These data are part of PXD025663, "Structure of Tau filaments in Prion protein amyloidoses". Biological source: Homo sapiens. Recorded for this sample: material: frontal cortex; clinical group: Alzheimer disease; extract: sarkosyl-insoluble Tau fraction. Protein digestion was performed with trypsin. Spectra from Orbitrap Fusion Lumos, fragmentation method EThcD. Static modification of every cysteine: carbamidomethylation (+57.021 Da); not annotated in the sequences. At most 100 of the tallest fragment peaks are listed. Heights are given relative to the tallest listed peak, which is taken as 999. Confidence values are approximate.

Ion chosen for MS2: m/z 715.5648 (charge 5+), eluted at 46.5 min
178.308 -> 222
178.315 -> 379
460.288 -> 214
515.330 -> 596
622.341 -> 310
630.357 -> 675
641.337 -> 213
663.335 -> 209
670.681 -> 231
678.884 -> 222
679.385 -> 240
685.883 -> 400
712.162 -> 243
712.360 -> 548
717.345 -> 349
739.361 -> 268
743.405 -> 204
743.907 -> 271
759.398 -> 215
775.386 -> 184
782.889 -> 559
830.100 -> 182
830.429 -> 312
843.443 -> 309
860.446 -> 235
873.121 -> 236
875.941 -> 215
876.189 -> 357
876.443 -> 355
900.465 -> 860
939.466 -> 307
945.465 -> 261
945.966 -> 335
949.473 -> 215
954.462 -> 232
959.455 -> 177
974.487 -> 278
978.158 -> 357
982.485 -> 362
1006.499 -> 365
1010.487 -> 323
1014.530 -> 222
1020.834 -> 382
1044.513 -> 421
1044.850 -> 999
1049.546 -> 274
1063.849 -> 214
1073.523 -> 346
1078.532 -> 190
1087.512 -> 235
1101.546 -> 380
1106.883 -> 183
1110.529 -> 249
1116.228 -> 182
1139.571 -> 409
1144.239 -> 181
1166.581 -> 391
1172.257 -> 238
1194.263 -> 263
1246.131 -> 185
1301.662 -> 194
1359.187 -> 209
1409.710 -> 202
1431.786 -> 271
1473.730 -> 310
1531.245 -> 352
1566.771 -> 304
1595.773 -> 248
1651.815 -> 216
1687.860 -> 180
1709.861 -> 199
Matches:
  QKLQDETNLRLEAENNLAAYRQEADEATLAR 99%
PTMs: none | Chemical formula: C149H245N47O55 | Calculated monoisotopic mass: 3572.7819 Da | Error: +1.6 ppm | Explained intensity: 53% | Bond coverage: 18 of 30 | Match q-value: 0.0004 | Taxon: Homo sapiens | Observed mass: 3572.788 Da
Fragment matches: c27^3 M+1 1044.850 | c15^2 900.465 | c5 630.357 | c4 515.330 | y14^2 782.889 | prec-17^5 M+1 712.360 | c27^3 1044.513 | c30^3 1139.571 | c26^3 1020.834 | z26^3 982.485 | z17^2 M+1 945.966 | c21^3 M+1 830.429 | c10^2 622.341 | c14^2 843.443 | c8 974.487 | c18^2 1049.546 | c12^2 M+1 743.907 | z13^2 739.361 | z17^2 945.465 | prec-17^5 712.162 | c11^2 M+1 679.385 | y23^3 873.121 | c7 860.446 | z10 1087.512 | b17^3 670.681 | c11^2 678.884 | b14-17 1651.815 | c6 759.398 | y4 460.288 | c12^2 743.405 | y7 775.386 | c21^3 830.100 | z9 959.455